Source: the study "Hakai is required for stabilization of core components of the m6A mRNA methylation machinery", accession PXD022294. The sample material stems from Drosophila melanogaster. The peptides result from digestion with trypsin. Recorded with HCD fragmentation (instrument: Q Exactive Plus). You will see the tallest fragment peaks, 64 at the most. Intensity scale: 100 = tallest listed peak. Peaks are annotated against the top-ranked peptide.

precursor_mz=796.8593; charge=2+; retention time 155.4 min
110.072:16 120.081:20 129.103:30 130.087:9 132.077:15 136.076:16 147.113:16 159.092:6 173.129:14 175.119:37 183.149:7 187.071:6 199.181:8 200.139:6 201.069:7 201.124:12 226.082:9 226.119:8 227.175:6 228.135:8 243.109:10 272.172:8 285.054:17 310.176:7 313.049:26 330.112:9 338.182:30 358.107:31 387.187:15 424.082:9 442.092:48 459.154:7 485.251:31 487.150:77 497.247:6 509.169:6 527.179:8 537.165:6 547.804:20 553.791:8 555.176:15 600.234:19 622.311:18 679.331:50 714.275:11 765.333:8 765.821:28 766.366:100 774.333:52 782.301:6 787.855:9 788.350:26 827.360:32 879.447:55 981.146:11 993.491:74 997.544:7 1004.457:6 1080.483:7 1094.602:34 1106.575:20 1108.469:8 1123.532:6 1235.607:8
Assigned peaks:
| m/z | ion |
|---|---|
| 175.119 | y1 +R |
| 338.182 | y2 +Y |
| 485.251 | y3 +F |
| 622.311 | y4 +H |
| 679.331 | y5 +G |
| 766.366 | y6 +S |
| 879.447 | y7 +L |
| 993.491 | y8 +N |
| 497.247 | y8++ |
| 1106.575 | y9 +L |
| 553.791 | y9++ |
| 1235.607 | y10 +E |
| 358.107 | b2 +C(nem)E |
| 487.150 | b3 +E |
| 600.234 | b4 +L |
| 714.275 | b5 +N |
| 827.360 | b6 +L |
| 1108.469 | b9 +SGH |
| 201.069 | a1 |
| 330.112 | a2 |
| 459.154 | a3 |
| 1080.483 | a9 |
| 787.855 | parent-H2O++ |
| 788.350 | parent-NH3++ |
| 173.129 | LS-CO internal |
| 200.139 | LN-CO internal |
| 201.124 | LS internal |
| 228.135 | LN internal |
| 110.072 | immonium H |
| 120.081 | immonium F |
| 136.076 | immonium Y |
Assignment: C(nem)EELNLSGHFYR, probability 99%
Modifications: N-ethylmaleimide on C1; Elemental formula: C70H101N19O22S; Monoisotopic mass: 1591.7089 Da; Share of listed intensity explained: 62%; Cleavages seen: 10 of 11; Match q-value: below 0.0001; Protein's organism: Drosophila melanogaster; Observed mass: 1591.704 Da; Residues whose order the peaks leave open: C1-E2